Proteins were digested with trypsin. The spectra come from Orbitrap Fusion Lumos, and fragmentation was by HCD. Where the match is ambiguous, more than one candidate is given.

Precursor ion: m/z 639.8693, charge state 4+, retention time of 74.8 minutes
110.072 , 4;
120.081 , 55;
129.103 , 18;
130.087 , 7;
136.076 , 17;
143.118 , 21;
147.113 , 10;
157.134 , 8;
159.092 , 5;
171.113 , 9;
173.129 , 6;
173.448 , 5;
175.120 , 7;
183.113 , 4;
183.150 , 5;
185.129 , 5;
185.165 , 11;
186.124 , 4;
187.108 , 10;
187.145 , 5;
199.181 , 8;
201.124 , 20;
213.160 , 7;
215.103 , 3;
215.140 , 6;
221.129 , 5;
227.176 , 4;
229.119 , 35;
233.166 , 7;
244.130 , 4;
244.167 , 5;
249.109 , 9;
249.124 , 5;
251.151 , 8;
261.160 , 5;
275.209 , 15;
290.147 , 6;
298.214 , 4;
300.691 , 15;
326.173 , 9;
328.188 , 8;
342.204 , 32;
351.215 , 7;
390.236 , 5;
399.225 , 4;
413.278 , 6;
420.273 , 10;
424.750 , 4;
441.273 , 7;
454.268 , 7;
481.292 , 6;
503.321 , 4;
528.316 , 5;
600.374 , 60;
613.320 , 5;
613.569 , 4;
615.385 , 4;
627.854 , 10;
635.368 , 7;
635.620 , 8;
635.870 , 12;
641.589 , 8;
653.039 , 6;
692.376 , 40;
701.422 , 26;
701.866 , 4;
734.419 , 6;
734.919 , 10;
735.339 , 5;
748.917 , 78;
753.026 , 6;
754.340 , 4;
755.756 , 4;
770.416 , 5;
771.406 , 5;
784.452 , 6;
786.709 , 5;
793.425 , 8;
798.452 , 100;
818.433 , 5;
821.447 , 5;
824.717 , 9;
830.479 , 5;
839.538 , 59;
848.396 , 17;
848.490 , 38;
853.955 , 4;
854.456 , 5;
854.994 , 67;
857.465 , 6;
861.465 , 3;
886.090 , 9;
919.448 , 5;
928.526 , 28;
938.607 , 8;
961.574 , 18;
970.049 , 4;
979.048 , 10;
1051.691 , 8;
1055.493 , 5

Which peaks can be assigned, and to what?
y1 (147.113); y2 (275.209); y3 (390.236); y4 (503.321); y5 (600.374); y5++ (300.691); y6 (701.422); y6++ (351.215); y7 (848.490); y7++ (424.750); y8 (961.574); y8++ (481.292); b10++ (627.854); b11++ (692.376); b12++ (748.917); b13++ (798.452); b14++ (854.994); b15++ (928.526); b16++ (979.048); b16+++ (653.039); y1-H2O (129.103); y1-NH3 (130.087); y3-NH3++ (187.108); y7-H2O (830.479); b3-H2O++ (175.120); b16-H2O++ (970.049); prec-H2O++++ (635.368); prec-NH3++++ (635.620); internal IV-CO (185.165); internal ID-CO (201.124); internal IV (213.160); internal FT-CO (221.129); internal ID (229.119); internal FL-CO (233.166); internal DK (244.130); internal FT (249.124); internal FL (261.160); internal PLD (326.173); internal EIV (342.204); internal PLDK (454.268); imm. F (120.081); prec-NH3++++ isotope (635.870)

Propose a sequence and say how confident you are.
  IRPEFLNRIDEIVLFTPLDKK 0.99

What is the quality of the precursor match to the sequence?
The error is +0.2 ppm relative to the theoretical m/z of 639.8692.

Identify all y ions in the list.
y1, y2, y3, y4, y5, y6, y7 and y8.

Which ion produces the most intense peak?
Peak m/z 798.452 -> b13++: the first 13 residues (IRPEFLNRIDEIV), charge 2+.

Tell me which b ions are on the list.
b10, b11, b12, b13, b14, b15 and b16.